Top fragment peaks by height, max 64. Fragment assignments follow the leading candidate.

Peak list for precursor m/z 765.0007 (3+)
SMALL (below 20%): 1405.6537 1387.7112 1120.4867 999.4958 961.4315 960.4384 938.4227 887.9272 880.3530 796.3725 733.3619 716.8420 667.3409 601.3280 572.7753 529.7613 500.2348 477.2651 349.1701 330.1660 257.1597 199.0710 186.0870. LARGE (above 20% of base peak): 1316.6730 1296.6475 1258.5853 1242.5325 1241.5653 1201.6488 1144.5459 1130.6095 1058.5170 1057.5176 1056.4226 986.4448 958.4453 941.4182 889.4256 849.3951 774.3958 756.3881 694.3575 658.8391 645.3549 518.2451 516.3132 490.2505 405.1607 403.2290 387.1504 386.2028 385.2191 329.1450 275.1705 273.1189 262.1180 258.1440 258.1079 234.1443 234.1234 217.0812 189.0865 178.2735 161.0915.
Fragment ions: 275.17 (y2) | 403.23 (y3) | 516.31 (y4) | 645.35 (y5) | 774.40 (y6) | 889.43 (y7) | 1056.42 (y8) | 1242.53 (y10) | 189.09 (b2) | 405.16 (b4) | 518.25 (b5) | 257.16 (y2-H2O) | 258.14 (y2-NH3) | 385.22 (y3-H2O) | 386.20 (y3-NH3) | 756.39 (y6-H2O) | 958.45 (y8-H3PO4) | 1057.52 (y9-H3PO4) | 1144.55 (y10-H3PO4) | 572.78 (y10-H3PO4++) | 1258.59 (y11-H3PO4) | 1405.65 (y12-H3PO4) | 258.11 (b3-H2O) | 387.15 (b4-H2O) | 500.23 (b5-H2O) | 1120.49 (b11-H2O) | 161.09 (a2) | 490.25 (a5) | 186.09 (internal AN) | 199.07 (internal SE-H2O) | 217.08 (internal SE) | 234.12 (internal NF-CO) | 262.12 (internal NF) | 273.12 (internal SAN) | 330.17 (internal SEI) | 1058.52 (y9-H3PO4 isotope)
Putative peptide: TSSEISANFNSVS[+79.9663]DEELQQK (firm)
PTMs: phosphorylation on S13 | Formula: C91H146N25O42P | Matched intensity: 67% | Bonds covered: 11 of 19 | Measured neutral mass: 2291.980 Da | Stretches of unproven order: T1-S2, S3-E4, S6-N10, S11-V12, Q19-K20

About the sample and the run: The study's record names Saccharomyces cerevisiae and Homo sapiens. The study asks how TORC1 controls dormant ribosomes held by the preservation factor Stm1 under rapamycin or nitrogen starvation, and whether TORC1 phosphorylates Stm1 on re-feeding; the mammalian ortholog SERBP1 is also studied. Sample details: extract: phosphopeptides (Fe(III)-IMAC enrichment). The mass spectrometer was Orbitrap Fusion Lumos.